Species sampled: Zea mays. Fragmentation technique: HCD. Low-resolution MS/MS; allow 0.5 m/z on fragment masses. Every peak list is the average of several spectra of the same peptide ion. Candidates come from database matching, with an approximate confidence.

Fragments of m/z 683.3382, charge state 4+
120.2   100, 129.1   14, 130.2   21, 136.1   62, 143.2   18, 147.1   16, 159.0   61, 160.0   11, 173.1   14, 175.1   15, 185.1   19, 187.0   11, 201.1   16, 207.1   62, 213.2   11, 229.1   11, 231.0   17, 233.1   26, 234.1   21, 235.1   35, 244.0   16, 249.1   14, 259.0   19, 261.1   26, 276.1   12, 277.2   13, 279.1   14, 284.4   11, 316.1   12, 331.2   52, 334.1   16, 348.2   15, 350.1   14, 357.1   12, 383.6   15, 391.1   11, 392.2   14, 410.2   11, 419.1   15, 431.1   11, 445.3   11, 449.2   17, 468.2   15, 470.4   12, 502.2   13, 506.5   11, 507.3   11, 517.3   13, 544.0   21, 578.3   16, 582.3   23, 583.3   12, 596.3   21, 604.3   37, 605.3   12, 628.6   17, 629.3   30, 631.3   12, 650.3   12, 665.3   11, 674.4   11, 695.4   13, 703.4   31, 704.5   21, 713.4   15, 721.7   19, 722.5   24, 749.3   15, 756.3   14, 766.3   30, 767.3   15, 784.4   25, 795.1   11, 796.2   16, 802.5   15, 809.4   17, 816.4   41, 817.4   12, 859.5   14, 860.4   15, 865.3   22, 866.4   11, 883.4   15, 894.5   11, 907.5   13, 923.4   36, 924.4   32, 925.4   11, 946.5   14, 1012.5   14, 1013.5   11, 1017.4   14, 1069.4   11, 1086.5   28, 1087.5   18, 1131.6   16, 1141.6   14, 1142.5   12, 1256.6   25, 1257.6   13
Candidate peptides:
1) PIHTFSTVEEFWGLYNNINHPSK (prob. 0.99)
Elemental formula: C127H180N32O36
Calculated mass: 2729.3238 Da
Share of listed intensity explained: 40%
Bonds covered: 16 of 22
Source protein: Eukaryotic translation initiation factor 4E-1 (eIF4E1, O81481)
Protein positions: 71-93
Organism: Zea mays
Residues the ladder does not order: P1-H3, S6-T7, E10-W12, G13-L14
Identified fragments:
imm. F	120.2
imm. Y	136.1
y_1	147.1
imm. W	159.0
y_2	234.1
y_4 2+	235.1
y_3	331.2
b_3	348.2
b_4	449.2
y_4	468.2
b_5-H2O	578.3
y_5	582.3
b_5	596.3
y_11 2+	629.3
b_6-H2O	665.3
y_6	695.4
b_13 2+ or b_7-H2O	766.3
b_7	784.4
y_7	809.4
y_14 2+	860.4
b_8	883.4
y_8	923.4
b_9	1012.5
b_9 iso1	1013.5
y_9	1086.5
y_9 iso1	1087.5
b_10 or y_19 2+	1141.6
y_11	1256.6
y_11 iso1	1257.6